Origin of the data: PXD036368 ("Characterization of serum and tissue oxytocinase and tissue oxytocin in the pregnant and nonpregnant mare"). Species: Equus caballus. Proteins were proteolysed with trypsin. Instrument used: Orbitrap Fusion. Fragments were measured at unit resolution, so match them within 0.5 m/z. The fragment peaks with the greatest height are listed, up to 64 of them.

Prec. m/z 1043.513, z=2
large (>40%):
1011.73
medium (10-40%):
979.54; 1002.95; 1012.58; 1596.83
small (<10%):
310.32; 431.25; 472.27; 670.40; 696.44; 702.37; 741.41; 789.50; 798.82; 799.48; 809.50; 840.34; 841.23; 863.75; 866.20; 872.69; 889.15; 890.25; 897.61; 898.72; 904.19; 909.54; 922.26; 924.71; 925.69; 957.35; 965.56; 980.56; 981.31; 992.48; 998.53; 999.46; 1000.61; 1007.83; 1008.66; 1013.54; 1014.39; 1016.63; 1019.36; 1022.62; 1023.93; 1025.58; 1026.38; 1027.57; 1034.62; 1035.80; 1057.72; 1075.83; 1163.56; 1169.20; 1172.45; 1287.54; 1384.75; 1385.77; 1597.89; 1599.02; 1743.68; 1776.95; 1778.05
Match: ATAVM(+15.99)PDGQFKDISLADYK
Conf.: very high
Mods: oxidation on M5 | Calculated mass: 2085.0089 Da | Matched intensity: 19% | Bonds covered: 7 of 18 | Taxon: Equus caballus | Order not shown by the fragments: A1-V4, P6-D7, G8-K11, S14-D17, Y18-K19
Ion assignments:
* 310.32 = y2+
* 696.44 = y6+
* 809.50 = y7+
* 924.71 = y8+
* 1384.75 = y12+
* 1596.83 = y14+
* 872.69 = y15++
* 702.37 = b7+
* 1776.95 = b17+
* 472.27 = b5-H2O+
* 741.41 = b8-H2O+
* 1016.63 = b10-H2O+
* 1597.89 = y14+ iso1
* 1778.05 = b17+ iso1